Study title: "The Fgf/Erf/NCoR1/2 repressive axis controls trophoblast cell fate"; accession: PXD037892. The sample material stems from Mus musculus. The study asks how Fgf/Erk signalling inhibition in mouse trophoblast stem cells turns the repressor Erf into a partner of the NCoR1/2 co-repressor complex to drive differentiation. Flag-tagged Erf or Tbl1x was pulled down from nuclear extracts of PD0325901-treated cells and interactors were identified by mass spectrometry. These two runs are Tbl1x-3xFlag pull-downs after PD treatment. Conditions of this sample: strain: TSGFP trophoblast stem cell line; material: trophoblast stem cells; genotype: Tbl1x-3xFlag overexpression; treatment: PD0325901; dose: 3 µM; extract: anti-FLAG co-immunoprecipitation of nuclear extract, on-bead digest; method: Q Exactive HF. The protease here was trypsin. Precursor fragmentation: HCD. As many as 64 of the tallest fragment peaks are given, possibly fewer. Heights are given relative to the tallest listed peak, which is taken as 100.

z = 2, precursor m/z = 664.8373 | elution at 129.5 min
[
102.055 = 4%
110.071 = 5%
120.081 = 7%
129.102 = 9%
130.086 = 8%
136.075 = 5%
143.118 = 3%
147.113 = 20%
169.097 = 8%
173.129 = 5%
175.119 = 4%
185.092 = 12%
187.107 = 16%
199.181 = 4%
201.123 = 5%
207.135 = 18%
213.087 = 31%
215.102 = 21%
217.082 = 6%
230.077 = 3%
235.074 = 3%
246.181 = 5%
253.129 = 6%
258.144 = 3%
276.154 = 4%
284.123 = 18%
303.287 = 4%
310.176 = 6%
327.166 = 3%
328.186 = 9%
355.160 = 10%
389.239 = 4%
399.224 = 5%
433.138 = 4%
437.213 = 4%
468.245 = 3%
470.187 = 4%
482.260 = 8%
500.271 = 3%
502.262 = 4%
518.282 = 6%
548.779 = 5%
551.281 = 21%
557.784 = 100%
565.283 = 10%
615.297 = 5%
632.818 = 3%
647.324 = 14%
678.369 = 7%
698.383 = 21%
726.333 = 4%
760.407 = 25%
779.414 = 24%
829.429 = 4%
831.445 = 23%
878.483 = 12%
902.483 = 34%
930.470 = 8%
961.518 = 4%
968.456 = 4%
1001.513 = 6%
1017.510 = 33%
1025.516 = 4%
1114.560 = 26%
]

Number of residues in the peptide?
12 residues.

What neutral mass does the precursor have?
Using (m/z − 1.00728) × 2, the mass is 1327.660 Da.

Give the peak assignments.
102.06	imm E
129.10	y1-H2O+
130.09	y1-NH3+
147.11	y1+
185.09	int DP-CO
187.11	a2+
213.09	int DP
215.10	b2+
258.14	y2-H2O+
276.15	y2+
284.12	int PDA
355.16	int PDAA
389.24	y3+
468.25	int PDAAL
500.27	y4-H2O+
518.28	y4+
548.78	y10-H2O++
557.78	y10++
615.30	y11++
647.32	y5+
760.41	y6+
831.45	y7+
902.48	y8+
1017.51	y9+
1114.56	y10+

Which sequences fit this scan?
VDPDAALEELEK
Match confidence: 0.90

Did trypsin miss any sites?
Missed sites: 0.